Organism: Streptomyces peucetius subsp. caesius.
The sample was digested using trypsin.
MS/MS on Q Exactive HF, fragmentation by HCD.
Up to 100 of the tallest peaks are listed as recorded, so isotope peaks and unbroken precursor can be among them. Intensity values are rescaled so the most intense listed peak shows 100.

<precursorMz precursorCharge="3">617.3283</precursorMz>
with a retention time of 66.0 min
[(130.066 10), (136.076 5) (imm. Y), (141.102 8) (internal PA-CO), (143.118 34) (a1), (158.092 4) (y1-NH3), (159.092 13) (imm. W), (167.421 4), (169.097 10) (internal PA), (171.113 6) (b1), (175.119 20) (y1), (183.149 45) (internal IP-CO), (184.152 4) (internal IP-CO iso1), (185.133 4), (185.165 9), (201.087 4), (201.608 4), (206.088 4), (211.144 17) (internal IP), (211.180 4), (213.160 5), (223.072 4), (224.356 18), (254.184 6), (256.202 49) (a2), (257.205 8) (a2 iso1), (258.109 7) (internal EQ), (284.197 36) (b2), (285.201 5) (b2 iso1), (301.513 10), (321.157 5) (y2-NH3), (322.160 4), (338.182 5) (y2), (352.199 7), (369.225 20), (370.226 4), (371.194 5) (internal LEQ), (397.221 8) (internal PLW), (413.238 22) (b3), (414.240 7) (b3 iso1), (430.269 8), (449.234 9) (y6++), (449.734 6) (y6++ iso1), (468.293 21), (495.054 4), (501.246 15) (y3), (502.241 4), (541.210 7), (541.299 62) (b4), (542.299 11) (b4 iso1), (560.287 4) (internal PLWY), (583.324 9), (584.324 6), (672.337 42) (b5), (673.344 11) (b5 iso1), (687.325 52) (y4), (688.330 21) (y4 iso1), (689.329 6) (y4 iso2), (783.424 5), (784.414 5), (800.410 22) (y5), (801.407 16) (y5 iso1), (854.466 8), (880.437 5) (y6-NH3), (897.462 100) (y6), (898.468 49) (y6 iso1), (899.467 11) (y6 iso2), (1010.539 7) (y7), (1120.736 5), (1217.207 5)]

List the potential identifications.
(+57.02)-LLEQMPAIPLWYYR
How sure: 0.90

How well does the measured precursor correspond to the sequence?
Expected m/z 617.3272; deviation +1.8 ppm.

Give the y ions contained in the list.
y1, y2, y3, y4, y5, y6 and y7.

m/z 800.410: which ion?
m/z 800.410 = y5; the last 5 residues (LWYYR), charge 1+.